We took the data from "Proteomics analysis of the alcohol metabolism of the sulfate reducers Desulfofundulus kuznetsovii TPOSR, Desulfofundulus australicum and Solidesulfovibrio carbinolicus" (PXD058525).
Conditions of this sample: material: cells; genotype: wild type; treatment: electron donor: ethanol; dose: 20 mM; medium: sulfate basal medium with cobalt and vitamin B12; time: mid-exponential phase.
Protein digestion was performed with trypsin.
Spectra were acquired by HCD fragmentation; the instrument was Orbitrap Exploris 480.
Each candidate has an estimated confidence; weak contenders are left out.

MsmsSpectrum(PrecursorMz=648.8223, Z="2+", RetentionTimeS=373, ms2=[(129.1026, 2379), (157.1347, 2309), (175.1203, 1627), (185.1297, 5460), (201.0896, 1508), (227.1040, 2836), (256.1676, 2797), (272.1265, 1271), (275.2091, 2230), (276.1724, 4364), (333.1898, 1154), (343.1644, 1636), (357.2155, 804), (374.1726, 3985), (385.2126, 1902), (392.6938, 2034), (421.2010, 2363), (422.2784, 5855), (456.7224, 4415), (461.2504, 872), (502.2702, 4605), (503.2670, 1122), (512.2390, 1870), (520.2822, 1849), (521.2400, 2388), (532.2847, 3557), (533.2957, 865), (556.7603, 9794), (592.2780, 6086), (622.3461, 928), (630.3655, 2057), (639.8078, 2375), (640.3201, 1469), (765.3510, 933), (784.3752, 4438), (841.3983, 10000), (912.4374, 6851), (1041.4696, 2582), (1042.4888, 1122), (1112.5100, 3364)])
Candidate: LAAEAGHDAQSAR
Estimated probability: 0.99
PTMs: none | Theoretical neutral mass: 1295.6218 Da | Error: +6.3 ppm | Share of listed intensity explained: 75% | Cleavages seen: 10 of 12 | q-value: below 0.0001 | Observed mass: 1295.630 Da | Order not fixed by the main ion series: H7-D8, S11-A12
Marked peaks:
y1 +R 175.1203
y3 +SA 333.1898
y4 +Q 461.2504
y5 +A 532.2847
y7 +HD 784.3752
y7²⁺ 392.6938
y8 +G 841.3983
y8²⁺ 421.2010
y9 +A 912.4374
y9²⁺ 456.7224
y10 +E 1041.4696
y10²⁺ 521.2400
y11 +A 1112.5100
y11²⁺ 556.7603
y12²⁺ +A 592.2780
b2 +LA 185.1297
b3 +A 256.1676
b4 +E 385.2126
b8 765.3510
y10-H2O²⁺ 512.2390
b8-H2O²⁺ 374.1726
a2 157.1347
a4 357.2155
precursor-H2O²⁺ 639.8078
precursor-NH3²⁺ 640.3201
internal-AE 201.0896
internal-AAE 272.1265
internal-AAEA 343.1644